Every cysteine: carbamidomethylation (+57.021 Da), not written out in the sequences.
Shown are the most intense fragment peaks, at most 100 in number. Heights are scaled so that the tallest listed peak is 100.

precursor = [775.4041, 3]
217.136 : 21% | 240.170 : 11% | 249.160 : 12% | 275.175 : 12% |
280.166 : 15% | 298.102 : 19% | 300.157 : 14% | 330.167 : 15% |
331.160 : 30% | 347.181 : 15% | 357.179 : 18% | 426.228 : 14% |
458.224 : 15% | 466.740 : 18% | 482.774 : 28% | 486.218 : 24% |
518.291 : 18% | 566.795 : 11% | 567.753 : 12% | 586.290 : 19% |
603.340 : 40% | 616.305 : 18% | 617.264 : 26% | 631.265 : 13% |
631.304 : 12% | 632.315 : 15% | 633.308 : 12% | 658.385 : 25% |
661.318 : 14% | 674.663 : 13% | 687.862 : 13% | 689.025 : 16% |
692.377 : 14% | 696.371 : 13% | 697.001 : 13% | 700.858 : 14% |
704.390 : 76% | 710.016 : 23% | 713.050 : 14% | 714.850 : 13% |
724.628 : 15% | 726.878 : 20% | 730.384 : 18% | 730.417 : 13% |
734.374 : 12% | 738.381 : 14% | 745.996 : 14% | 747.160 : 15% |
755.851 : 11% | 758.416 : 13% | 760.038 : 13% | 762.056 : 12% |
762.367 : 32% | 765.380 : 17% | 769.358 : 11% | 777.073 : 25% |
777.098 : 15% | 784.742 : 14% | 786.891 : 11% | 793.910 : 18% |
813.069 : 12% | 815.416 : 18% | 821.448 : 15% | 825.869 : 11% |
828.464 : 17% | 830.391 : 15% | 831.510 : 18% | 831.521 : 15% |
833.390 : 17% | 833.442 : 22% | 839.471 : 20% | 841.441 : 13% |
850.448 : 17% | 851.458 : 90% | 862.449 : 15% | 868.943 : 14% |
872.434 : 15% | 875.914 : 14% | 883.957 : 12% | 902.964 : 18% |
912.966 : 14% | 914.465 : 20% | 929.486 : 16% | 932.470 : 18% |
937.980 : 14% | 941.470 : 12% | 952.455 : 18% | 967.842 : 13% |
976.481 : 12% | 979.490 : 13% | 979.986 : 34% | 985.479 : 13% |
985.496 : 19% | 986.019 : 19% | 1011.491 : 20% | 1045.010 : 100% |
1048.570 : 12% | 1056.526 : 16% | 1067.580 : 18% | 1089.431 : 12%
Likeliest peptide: LTDLGDFIGIEGELFTTQVGAK (prob. 90%)
Elemental formula: C105H166N24O35
Precursor mass error: -1.8 ppm
Intensity explained: 24%
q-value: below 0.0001
Precursor neutral mass: 2323.190 Da
Peak assignments:
851.458	y8
704.390	y7
603.340	y6
762.367	b7
331.160	TTQ internal
482.774	y9^2
833.442	y8-H2O
914.465	b9-H2O
932.470	b9
330.167	b3
426.228	y8^2
912.966	y17^2
687.862	y13-H2O^2
275.175	y3
941.470	y18^2
566.795	y11-H2O^2

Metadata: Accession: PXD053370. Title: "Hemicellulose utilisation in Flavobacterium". The sample material stems from Flavobacterium sp. F52. Digestion of the proteins employed trypsin. Instrument = Orbitrap Fusion.